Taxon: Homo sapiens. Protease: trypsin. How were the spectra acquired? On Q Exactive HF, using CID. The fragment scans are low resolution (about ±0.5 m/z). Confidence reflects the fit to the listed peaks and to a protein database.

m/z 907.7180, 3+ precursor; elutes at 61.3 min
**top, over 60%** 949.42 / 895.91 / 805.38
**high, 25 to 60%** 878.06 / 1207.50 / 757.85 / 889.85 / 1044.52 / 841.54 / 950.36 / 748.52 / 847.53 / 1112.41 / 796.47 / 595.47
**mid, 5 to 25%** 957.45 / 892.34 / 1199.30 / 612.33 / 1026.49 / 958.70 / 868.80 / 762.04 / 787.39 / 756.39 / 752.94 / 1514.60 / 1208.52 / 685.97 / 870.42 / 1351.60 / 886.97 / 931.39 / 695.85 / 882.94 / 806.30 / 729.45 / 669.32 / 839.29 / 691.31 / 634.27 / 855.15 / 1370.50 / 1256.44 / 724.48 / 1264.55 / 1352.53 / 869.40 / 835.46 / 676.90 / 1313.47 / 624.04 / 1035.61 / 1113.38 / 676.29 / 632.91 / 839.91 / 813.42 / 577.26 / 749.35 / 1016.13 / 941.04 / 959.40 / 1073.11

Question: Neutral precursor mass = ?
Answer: 2720.132 Da; that is (m/z − 1.00728) times 3.

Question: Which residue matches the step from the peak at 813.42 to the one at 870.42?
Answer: The peaks are 57.00 apart, matching glycine (G) with residue mass 57.02.

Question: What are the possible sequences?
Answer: [+304.2071]-GSYGSGGSSYGSGGGSYGSGGGGGGHGSY
How sure: secure

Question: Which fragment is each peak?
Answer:
ion	m/z
y6+	577.26
y7+ +G	634.27
y8+ +G	691.31
y11+ +SGG	892.34
y12+ +G	949.42
y13+ +Y	1112.41
y15+ +GS	1256.44
y16+ +G	1313.47
y17+ +G	1370.50
y17++	685.97
y18++ +S	729.45
y19+ +G	1514.60
y19++	757.85
y20++ +Y	839.29
y21++ +S	882.94
b3+ +[+304.2071]-GSY	612.33
b4+ +G	669.32
b5+ +S	756.39
b6+ +G	813.42
b7+ +G	870.42
b8+ +S	957.45
b10+ +SY	1207.50
b11+ +G	1264.55
b12+ +S	1351.60
b15++ +GGG	762.04
b17++ +SY	886.97
b19++ +GS	959.40
b21++ +GG	1016.13
b23++ +GG	1073.11
y12-H2O+	931.39
b9-H2O+	1026.49
b14-H2O++	724.48
b15-H2O++	752.94
b17-H2O++	878.06
b22-H2O++	1035.61
y10+ or b16++	805.38
b9+ or b22++	1044.52
y12+ M+1	950.36
y13+ M+1	1113.38
b10+ M+1	1208.52
b12+ M+1	1352.53

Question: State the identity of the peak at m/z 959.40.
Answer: It is b19++ at m/z 959.40: the first 19 residues (GSYGSGGSSYGSGGGSYGS), charge 2+.

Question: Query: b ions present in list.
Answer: b3, b4, b5, b6, b7, b8, b10, b11, b12, b15, b17, b19, b21 and b23.